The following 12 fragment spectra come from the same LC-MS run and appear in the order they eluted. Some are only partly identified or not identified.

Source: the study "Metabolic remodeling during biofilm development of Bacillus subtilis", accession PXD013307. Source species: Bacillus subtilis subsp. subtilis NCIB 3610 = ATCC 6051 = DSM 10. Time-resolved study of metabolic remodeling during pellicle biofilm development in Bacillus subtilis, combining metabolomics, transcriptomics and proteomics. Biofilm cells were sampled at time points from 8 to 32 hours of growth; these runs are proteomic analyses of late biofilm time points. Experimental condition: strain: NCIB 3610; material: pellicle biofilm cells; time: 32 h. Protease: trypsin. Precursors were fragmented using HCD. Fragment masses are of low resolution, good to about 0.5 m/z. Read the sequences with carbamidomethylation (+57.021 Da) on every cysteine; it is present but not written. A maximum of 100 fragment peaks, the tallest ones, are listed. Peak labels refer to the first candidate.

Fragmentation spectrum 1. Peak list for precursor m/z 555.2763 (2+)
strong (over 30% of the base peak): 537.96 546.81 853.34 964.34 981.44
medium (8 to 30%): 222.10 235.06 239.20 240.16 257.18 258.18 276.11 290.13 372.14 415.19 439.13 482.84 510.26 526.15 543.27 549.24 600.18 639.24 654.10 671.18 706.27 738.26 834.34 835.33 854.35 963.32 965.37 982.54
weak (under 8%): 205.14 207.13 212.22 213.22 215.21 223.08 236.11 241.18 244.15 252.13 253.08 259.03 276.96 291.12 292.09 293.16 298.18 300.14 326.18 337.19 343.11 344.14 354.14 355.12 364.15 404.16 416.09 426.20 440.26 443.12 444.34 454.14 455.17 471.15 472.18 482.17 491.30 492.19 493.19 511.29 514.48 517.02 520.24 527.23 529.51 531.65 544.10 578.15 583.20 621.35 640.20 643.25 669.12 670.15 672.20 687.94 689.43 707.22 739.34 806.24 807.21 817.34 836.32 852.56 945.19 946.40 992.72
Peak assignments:
276.11: y2 +EK
439.13: y3 +Y
510.26: y4 +A
639.24: y5 +E
738.26: y6 +V
853.34: y7 +D
981.44: y8 +Q
257.18: b2 +KQ
372.14: b3 +D
471.15: b4 +V
600.18: b5 +E
671.18: b6 +A
834.34: b7 +Y
963.32: b8 +E
258.18: y2-H2O
493.19: y4-NH3
964.34: y8-NH3
239.20: b2-H2O
240.16: b2-NH3
354.14: b3-H2O
355.12: b3-NH3
454.14: b4-NH3
583.20: b5-NH3
817.34: b7-NH3
946.40: b8-NH3
344.14: a3
440.26: y3 M+1
511.29: y4 M+1
640.20: y5 M+1
672.20: b6 M+1
739.34: y6 M+1
854.35: y7 M+1
965.37: y8-NH3 M+1
982.54: y8 M+1
Proposed peptide: KQDVEAYEK
Match probability: 0.99
Precursor mass error: -1.8 ppm; Explained intensity: 56%; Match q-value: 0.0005; Organism: Bacillus subtilis; Residues whose order the peaks leave open: none

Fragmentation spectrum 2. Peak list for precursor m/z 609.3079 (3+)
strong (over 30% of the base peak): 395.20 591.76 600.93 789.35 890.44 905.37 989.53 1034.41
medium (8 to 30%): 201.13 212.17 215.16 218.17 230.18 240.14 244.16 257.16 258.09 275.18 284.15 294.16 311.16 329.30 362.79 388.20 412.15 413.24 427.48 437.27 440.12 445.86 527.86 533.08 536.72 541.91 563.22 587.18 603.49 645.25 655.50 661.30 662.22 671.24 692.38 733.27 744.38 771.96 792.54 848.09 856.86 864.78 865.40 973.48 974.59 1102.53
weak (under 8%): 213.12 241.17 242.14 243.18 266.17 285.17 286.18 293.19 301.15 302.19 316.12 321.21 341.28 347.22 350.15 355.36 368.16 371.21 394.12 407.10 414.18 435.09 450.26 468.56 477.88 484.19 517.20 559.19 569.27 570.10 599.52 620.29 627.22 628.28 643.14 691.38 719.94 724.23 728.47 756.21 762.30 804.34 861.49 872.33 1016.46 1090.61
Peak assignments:
275.18: y2 +QK
388.20: y3 +L
517.20: y4 +E
645.25: y5 +Q
744.38: y6 +V
973.48: y8 +TQ
1102.53: y9 +E
620.29: y10^2+ +H
771.96: y13^2+ +GVF
865.40: y15^2+ +GE
284.15: b3 +PGE
341.28: b4 +G
440.12: b5 +V
587.18: b6 +F
724.23: b7 +H
362.79: b7^2+
427.48: b8^2+ +E
477.88: b9^2+ +T
541.91: b10^2+ +Q
591.76: b11^2+ +V
655.50: b12^2+ +Q
719.94: b13^2+ +E
257.16: y2-H2O
258.09: y2-NH3
371.21: y3-NH3
628.28: y5-NH3
266.17: b3-H2O
569.27: b6-H2O
603.49: precursor-H2O^3+
Proposed peptide: PGEGVFHETQVQELQK
Match probability: 0.99
Precursor mass error: +0.7 ppm; Explained intensity: 25%; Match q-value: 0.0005; Organism: Bacillus subtilis; Residues whose order the peaks leave open: G2-E3, Q15-K16

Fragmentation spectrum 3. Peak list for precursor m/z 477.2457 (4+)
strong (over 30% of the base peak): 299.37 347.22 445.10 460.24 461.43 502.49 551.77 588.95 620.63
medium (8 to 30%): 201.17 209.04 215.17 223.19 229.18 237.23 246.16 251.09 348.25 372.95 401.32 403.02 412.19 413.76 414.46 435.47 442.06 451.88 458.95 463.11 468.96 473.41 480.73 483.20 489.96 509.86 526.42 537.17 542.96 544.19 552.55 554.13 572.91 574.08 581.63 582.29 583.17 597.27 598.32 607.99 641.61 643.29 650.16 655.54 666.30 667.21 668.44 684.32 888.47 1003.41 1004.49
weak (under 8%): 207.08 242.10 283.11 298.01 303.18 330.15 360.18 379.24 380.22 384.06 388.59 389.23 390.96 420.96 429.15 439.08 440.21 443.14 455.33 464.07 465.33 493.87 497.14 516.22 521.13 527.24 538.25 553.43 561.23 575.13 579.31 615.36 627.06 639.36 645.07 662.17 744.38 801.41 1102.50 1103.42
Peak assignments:
246.16: y2 +AR
347.22: y3 +T
460.24: y4 +I
597.27: y5 +H
299.37: y5^2+
744.38: y6 +F
801.41: y7 +G
401.32: y7^2+
888.47: y8 +S
1003.41: y9 +D
502.49: y9^2+
1102.50: y10 +V
551.77: y10^2+
620.63: y11^2+ +H
554.13: b6
667.21: b7 +L
509.86: b10^2+ +HVD
655.54: b13^2+ +SGF
330.15: y3-NH3
537.17: b6-NH3
544.19: b11-H2O^2+
283.11: a4
412.19: a5
461.43: y4 M+1
1004.49: y9 M+1
1103.42: y10 M+1
Proposed peptide: GIT[Dehydrated]GENLHVDSGFHITAR
Match probability: 0.60
Not ruled out: GITGE[Dehydrated]NLHVDSGFHITAR, 0.25
Organism: Bacillus subtilis

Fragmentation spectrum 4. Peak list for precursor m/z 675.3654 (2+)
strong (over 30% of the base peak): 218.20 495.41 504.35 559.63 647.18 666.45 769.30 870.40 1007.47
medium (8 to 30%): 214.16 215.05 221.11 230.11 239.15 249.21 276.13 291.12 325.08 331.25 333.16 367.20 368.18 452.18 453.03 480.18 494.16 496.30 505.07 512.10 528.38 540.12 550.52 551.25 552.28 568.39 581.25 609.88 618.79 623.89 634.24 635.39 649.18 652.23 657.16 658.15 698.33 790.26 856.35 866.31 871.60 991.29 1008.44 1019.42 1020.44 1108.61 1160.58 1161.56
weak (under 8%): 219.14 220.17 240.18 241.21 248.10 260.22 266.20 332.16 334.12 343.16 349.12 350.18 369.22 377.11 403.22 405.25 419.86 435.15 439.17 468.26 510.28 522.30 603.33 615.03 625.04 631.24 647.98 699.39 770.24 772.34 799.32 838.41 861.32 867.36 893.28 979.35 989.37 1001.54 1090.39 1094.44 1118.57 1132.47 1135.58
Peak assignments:
218.20: y2 +AK
331.25: y3 +L
494.16: y4 +Y
551.25: y5 +G
698.33: y6 +F
769.30: y7 +A
870.40: y8 +T
1007.47: y9 +H
504.35: y9^2+
1135.58: y10 +Q
568.39: y10^2+
618.79: y11^2+ +T
215.05: b2 +IT
343.16: b3 +Q
480.18: b4 +H
581.25: b5 +T
652.23: b6 +A
799.32: b7 +F
856.35: b8 +G
1019.42: b9 +Y
1132.47: b10 +L
989.37: y9-H2O
495.41: y9-H2O^2+
1118.57: y10-NH3
325.08: b3-H2O
634.24: b6-H2O
838.41: b8-H2O
1001.54: b9-H2O
452.18: a4
666.45: precursor-H2O^2+
552.28: y5 M+1
699.39: y6 M+1
770.24: y7 M+1
1008.44: y9 M+1
1020.44: b9 M+1
Proposed peptide: ITQHTAFGYLAK
Match probability: 0.99
Precursor mass error: +1.7 ppm; Explained intensity: 46%; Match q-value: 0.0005; Organism: Bacillus subtilis; Residues whose order the peaks leave open: A11-K12

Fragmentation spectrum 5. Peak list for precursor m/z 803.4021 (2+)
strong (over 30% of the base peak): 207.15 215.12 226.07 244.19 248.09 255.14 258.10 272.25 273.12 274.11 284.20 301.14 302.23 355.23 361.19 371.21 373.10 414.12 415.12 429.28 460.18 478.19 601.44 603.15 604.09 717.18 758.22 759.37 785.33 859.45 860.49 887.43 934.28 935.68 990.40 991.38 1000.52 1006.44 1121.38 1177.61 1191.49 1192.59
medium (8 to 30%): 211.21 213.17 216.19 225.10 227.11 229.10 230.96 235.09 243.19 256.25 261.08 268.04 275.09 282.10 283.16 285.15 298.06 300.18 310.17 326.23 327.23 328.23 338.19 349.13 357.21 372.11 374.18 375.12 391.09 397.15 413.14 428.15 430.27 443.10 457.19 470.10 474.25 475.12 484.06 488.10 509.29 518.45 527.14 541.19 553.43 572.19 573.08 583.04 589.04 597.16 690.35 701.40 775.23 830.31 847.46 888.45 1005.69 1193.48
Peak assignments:
373.10: y3 +VVR
474.25: y4 +T
759.37: y7 +AN[Deamidated]V
991.38: y9 +MT
1177.61: y10 +W
243.19: b2 +EL
300.18: b3 +G
429.28: b4 +E
847.46: b7 +WMT
355.23: y3-H2O
457.19: y4-NH3
225.10: b2-H2O
282.10: b3-H2O
597.16: b5-H2O
215.12: a2
272.25: a3
Proposed peptide: ELGEWMTAN[Deamidated]VTVVR
Match probability: 0.90
Precursor mass error: +1.7 ppm; Explained intensity: 16%; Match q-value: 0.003; Organism: Bacillus subtilis; Residues whose order the peaks leave open: E1-L2, M6-T7, A8-V10, V12-R14

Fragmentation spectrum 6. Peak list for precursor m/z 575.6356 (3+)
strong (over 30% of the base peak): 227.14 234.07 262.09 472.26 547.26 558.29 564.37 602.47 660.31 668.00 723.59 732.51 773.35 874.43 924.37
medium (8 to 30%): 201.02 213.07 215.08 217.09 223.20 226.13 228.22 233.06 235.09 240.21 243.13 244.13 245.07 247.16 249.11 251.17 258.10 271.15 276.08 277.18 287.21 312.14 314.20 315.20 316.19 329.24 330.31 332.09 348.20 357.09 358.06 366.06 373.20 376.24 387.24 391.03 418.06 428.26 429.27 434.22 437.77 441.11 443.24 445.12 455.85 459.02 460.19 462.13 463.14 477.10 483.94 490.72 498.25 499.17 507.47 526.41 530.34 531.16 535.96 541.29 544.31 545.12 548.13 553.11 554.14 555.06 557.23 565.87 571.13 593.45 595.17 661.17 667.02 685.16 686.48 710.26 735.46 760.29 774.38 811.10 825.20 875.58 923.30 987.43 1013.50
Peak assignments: none made
Proposed peptide: none found

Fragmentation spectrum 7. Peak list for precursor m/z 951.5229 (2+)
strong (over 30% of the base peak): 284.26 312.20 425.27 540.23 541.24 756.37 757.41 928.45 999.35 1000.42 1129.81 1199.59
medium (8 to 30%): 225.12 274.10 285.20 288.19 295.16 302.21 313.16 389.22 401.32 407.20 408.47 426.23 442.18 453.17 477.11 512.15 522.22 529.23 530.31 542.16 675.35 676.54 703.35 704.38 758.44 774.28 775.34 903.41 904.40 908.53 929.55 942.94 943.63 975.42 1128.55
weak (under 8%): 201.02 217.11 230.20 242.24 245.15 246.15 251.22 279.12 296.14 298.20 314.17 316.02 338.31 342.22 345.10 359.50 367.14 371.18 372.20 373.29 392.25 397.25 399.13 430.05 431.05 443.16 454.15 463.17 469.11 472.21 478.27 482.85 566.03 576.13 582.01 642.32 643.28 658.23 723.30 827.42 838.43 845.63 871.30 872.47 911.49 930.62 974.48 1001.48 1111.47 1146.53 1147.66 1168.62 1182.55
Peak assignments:
288.19: y2 +LR
401.32: y3 +L
472.21: y4 +A
529.23: y5 +G
642.32: y6 +I
756.37: y7 +N
928.45: y9 +GD
999.35: y10 +A
1128.55: y11 +E
1199.59: y12 +A
312.20: b2 +K[Butyryl]L
425.27: b3 +L
540.23: b4 +D
703.35: b5 +Y
774.28: b6 +A
903.41: b7 +E
974.48: b8 +A
1146.53: b10 +GD
911.49: y9-NH3
1111.47: y11-NH3
1182.55: y12-NH3
295.16: b2-NH3
407.20: b3-H2O
522.22: b4-H2O
284.26: a2
397.25: a3
675.35: a5
541.24: b4 M+1
929.55: y9 M+1
1147.66: b10 M+1
Proposed peptide: K[Butyryl]LLDYAEAGDNIGALLR
Match probability: 0.90
Precursor mass error: +2.8 ppm; Explained intensity: 49%; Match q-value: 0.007; Organism: Bacillus subtilis; Residues whose order the peaks leave open: K1-L2, G9-D10, L16-R17

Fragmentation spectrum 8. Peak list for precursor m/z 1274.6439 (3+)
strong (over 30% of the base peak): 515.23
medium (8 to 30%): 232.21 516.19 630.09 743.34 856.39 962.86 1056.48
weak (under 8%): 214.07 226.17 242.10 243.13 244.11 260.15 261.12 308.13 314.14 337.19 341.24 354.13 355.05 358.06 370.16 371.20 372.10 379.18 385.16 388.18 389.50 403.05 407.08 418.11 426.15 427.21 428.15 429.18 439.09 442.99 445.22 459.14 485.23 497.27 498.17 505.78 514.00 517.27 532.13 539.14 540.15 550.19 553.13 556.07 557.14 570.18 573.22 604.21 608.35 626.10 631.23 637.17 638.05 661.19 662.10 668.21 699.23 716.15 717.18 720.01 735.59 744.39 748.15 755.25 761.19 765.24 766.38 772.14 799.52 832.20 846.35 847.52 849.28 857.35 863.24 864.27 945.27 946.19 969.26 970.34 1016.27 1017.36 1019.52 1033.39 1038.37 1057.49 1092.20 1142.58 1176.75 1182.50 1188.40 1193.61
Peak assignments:
637.17: y5
765.24: y6 +Q
1017.36: y8 +HD
260.15: b2 +QM
485.23: b4 +KP
242.10: b2-H2O
232.21: a2
638.05: y5 M+1
Proposed peptide: QMKPGSVIVDVAIDQGGIVETVDHITTHDQPTYEK selected as M+1
Match probability: 0.85
Explained intensity: 7%; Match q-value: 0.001; Organism: Bacillus subtilis; Residues whose order the peaks leave open: Q1-M2, K3-P4, G5-T27, H28-D29, P31-K35

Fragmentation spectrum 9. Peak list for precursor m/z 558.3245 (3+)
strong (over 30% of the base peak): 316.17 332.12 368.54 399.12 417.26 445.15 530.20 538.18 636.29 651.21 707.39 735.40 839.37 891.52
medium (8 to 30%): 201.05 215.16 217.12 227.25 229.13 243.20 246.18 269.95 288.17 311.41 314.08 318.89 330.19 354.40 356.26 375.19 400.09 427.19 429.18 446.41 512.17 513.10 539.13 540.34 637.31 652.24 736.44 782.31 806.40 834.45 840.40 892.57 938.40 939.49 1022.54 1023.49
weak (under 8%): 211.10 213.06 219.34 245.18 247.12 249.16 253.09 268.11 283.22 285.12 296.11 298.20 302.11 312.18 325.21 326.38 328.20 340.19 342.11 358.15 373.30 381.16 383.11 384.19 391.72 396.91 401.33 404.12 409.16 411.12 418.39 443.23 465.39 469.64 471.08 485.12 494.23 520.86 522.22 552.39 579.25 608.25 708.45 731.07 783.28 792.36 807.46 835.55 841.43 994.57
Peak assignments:
246.18: y2 +AR
375.19: y3 +E
538.18: y4 +Y
651.21: y5 +I
782.31: y6 +M
839.37: y7 +G
938.40: y8 +V
469.64: y8^2+
579.25: b5
636.29: b6 +G
318.89: b6^2+
735.40: b7 +V
368.54: b7^2+
834.45: b8 +V
891.52: b9 +G
446.41: b9^2+
1022.54: b10 +M
253.09: b2-NH3
539.13: y4 M+1
637.31: b6 M+1
652.24: y5 M+1
736.44: b7 M+1
783.28: y6 M+1
835.55: b8 M+1
840.40: y7 M+1
892.57: b9 M+1
939.49: y8 M+1
1023.49: b10 M+1
Proposed peptide: IRVPLGVVGMIYEAR
Match probability: 0.99
Precursor mass error: +1.3 ppm; Explained intensity: 50%; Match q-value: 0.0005; Organism: Bacillus subtilis; Residues whose order the peaks leave open: I1-L5, A14-R15

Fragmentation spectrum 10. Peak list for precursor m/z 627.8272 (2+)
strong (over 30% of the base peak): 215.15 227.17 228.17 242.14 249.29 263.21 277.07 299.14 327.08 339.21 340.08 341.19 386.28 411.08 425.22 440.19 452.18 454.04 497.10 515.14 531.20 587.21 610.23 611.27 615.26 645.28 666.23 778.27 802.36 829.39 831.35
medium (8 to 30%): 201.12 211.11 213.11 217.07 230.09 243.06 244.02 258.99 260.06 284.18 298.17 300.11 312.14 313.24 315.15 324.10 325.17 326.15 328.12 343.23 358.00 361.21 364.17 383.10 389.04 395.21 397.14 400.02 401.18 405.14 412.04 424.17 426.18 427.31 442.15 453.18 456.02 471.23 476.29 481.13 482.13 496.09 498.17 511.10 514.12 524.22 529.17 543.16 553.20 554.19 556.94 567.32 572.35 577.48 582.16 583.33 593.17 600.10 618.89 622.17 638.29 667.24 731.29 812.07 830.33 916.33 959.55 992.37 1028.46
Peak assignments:
263.21: y2 +LM
215.15: b2 +VD
312.14: b3 +P
425.22: b4 +I
553.20: b5 +Q
666.23: b6 +L
829.39: b7 +Y
992.37: b8 +Y
284.18: a3
397.14: a4
618.89: precursor-H2O^2+
667.24: b6 M+1
Proposed peptide: VDPIQLYYLM
Match probability: 0.60

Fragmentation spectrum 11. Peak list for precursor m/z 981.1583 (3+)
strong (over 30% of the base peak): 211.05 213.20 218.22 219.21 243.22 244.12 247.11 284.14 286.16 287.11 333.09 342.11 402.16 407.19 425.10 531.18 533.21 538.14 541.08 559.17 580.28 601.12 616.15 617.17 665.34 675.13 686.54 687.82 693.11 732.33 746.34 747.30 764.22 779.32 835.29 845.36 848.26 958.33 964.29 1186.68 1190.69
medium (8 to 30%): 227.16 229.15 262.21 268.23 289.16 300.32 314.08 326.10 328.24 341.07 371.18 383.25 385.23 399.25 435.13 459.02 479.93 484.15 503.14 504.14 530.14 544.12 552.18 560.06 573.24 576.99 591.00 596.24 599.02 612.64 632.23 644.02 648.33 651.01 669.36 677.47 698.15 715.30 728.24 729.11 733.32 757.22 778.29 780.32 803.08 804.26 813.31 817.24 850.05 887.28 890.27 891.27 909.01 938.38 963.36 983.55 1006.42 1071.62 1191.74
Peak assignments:
218.22: y2 +AK
333.09: y3 +D
559.17: y5 +PE
616.15: y6 +G
747.30: y7 +M
848.26: y8 +T
746.34: y14^2+
803.08: y15^2+ +L
227.16: b2 +LI
284.14: b3 +G
778.29: b7
1006.42: b9 +ID
1190.69: b11 +LA
669.36: b12^2+ +F
617.17: y6 M+1
1191.74: b11 M+1
Proposed peptide: LIGELN[Deamidated]HIDLAFLPIGDNFTMGPEDAK
Match probability: 0.90
Precursor mass error: -1.6 ppm; Explained intensity: 23%; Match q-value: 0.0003; Organism: Bacillus subtilis; Residues whose order the peaks leave open: E4-H7, I8-D9, L10-A11, P14-F19, P23-E24, A26-K27

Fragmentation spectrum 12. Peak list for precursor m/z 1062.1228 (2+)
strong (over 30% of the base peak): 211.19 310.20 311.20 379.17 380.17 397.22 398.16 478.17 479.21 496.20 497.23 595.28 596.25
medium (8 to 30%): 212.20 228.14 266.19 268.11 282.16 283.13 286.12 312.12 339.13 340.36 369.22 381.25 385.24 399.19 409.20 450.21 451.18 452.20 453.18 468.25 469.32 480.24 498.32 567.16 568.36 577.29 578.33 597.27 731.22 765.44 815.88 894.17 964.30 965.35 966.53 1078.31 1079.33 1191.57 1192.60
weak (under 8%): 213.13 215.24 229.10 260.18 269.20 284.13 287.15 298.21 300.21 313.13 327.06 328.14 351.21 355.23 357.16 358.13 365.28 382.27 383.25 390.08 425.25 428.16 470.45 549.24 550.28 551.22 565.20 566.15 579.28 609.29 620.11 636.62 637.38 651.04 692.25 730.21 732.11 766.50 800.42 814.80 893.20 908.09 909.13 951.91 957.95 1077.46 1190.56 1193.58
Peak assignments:
312.12: y2 +HR
425.25: y3 +L
496.20: y4 +A
567.16: y5 +A
730.21: y6 +Y
964.30: y8 +AY
1077.46: y9 +I
1190.56: y10 +L
211.19: b2 +PL
310.20: b3 +V
397.22: b4 +S
595.28: b6 +VV
549.24: y5-H2O
550.28: y5-NH3
379.17: b4-H2O
577.29: b6-H2O
282.16: a3
369.22: a4
468.25: a5
478.17: y4-H2O or b5-H2O
Proposed peptide: PLVSVVPLQLIAYYAALHR
Match probability: 0.99
Precursor mass error: +0.4 ppm; Explained intensity: 42%; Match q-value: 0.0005; Organism: Bacillus subtilis; Residues whose order the peaks leave open: P1-L2, P7-Q9, A12-Y13, H18-R19